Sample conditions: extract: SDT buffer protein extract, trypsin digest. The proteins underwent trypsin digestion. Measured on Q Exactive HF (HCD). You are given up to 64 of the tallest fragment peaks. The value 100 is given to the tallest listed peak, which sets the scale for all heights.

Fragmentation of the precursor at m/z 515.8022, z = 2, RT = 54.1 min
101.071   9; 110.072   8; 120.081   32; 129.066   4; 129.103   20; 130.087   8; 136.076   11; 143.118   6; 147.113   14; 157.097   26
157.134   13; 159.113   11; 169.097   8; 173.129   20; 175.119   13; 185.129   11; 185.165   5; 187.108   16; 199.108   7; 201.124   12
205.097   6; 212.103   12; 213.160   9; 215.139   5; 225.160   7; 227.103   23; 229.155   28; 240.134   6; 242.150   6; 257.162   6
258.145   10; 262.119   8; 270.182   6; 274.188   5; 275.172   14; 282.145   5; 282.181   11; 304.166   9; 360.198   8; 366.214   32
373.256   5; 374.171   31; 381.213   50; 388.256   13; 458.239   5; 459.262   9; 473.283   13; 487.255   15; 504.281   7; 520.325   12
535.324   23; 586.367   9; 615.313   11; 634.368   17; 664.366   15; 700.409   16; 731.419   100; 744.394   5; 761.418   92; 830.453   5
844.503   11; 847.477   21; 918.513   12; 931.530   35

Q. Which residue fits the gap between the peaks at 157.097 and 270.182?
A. Taking the difference yields 113.085, in agreement with leucine or isoleucine (L/I), residue mass 113.084.

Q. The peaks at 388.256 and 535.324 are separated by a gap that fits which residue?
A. The gap equals 147.068 and corresponds to phenylalanine (F), which has a residue mass of 147.068.

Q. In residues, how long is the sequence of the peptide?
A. Number of residues: 9.

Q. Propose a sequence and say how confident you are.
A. VGLPEFLQK
Estimated confidence: 99%

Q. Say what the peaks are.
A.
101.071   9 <immonium Q>; 110.072   8 <?>; 120.081   32 <immonium F>; 129.066   4 <?>; 129.103   20 <a(2)>; 130.087   8 <y(1)-NH3>; 136.076   11 <?>; 143.118   6 <?>; 147.113   14 <y(1)>; 157.097   26 <b(2)>
157.134   13 <?>; 159.113   11 <?>; 169.097   8 <?>; 173.129   20 <?>; 175.119   13 <?>; 185.129   11 <?>; 185.165   5 <?>; 187.108   16 <?>; 199.108   7 <?>; 201.124   12 <?>
205.097   6 <?>; 212.103   12 <?>; 213.160   9 <?>; 215.139   5 <?>; 225.160   7 <?>; 227.103   23 <?>; 229.155   28 <?>; 240.134   6 <?>; 242.150   6 <?>; 257.162   6 <y(2)-H2O>
258.145   10 <y(2)-NH3>; 262.119   8 <?>; 270.182   6 <b(3)>; 274.188   5 <?>; 275.172   14 <y(2)>; 282.145   5 <?>; 282.181   11 <?>; 304.166   9 <?>; 360.198   8 <?>; 366.214   32 <?>
373.256   5 <?>; 374.171   31 <PEF internal>; 381.213   50 <y(6)²⁺>; 388.256   13 <y(3)>; 458.239   5 <?>; 459.262   9 <?>; 473.283   13 <?>; 487.255   15 <LPEF internal>; 504.281   7 <?>; 520.325   12 <?>
535.324   23 <y(4)>; 586.367   9 <?>; 615.313   11 <PEFLQ internal>; 634.368   17 <?>; 664.366   15 <y(5)>; 700.409   16 <?>; 731.419   100 <?>; 744.394   5 <y(6)-NH3>; 761.418   92 <y(6)>; 830.453   5 <?>
844.503   11 <?>; 847.477   21 <?>; 918.513   12 <?>; 931.530   35 <y(8)>